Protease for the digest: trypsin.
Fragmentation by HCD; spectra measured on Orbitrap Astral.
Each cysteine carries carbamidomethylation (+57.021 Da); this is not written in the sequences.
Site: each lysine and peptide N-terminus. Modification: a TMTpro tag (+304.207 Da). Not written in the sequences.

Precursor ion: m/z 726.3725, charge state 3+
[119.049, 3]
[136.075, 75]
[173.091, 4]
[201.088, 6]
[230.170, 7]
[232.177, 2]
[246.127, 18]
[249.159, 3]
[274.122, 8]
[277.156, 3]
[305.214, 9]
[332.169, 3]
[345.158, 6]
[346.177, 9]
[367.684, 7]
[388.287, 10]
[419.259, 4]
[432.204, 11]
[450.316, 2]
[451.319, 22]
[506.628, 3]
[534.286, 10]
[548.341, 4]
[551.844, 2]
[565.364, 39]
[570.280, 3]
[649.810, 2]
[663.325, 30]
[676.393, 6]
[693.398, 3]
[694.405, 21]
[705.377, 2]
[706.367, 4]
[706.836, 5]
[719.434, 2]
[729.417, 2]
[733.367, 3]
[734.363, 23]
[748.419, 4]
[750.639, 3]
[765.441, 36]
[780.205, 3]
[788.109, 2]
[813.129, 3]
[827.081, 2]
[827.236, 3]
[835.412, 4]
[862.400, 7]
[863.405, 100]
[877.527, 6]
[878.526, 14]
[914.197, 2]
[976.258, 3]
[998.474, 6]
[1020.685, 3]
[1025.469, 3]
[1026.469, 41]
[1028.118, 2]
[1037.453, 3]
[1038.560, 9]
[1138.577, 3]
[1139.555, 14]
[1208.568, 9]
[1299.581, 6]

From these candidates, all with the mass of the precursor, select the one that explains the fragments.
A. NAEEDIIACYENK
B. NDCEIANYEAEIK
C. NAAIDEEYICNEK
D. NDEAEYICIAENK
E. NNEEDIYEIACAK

Candidate D: NDEAEYICIAENK.

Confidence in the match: very strong
Assigned peaks:
immonium Y: 136.08
internal EA-CO: 173.09
internal EA: 201.09
internal IC-CO: 246.13
internal YI-CO: 249.16
internal IC: 274.12
internal YI: 277.16
tag ion: 305.21
internal CIA: 345.16
b1: 419.26
y1: 451.32
b2: 534.29
y2-NH3: 548.34
y2: 565.36
b3: 663.33
y3-H2O: 676.39
y3: 694.41
a4: 706.37
b4: 734.36
y4-NH3: 748.42
y4: 765.44
a5: 835.41
b5: 863.41
y5: 878.53
a6: 998.47
b6: 1026.47
y6: 1038.56
b7: 1139.56
b8: 1299.58